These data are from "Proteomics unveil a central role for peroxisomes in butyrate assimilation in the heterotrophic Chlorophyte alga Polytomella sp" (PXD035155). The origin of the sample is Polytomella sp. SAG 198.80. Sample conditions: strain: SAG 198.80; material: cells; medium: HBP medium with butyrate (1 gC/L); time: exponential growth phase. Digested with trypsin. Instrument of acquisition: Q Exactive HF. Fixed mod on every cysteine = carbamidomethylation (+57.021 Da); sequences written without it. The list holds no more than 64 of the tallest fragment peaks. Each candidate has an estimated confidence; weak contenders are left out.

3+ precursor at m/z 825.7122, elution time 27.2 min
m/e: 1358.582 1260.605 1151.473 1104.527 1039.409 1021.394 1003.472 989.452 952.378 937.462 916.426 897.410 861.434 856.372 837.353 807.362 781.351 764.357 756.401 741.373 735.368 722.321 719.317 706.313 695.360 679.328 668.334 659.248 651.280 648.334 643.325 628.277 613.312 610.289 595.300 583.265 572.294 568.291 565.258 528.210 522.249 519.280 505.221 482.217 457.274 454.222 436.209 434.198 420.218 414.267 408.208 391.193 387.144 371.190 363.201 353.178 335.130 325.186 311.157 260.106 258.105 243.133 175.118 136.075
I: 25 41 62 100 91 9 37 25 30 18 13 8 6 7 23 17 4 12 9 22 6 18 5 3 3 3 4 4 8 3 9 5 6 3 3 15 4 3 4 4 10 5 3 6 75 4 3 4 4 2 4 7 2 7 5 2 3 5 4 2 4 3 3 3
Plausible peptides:
#1 LEGALEQPVQEEISDDAENSSSK (confidence 90%)
Precursor error: -6.0 ppm | Bonds covered: 10 of 22 | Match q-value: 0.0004 | Order not shown by the fragments: L1-E2, G3-A4, L5-E6, P8-I13, A17-E18, S20-K23
Matched peaks:
mz,ion
243.133,b2
258.105,int. EGA
325.186,int. QPV
353.178,b4-H2O
371.190,b4
408.208,y4
505.221,y5-NH3
522.249,y5
583.265,int. PVQEE
595.300,b6-H2O
613.312,b6
722.321,y7
741.373,b7
837.353,y8
952.378,y9
1021.394,y10-H2O
1039.409,y10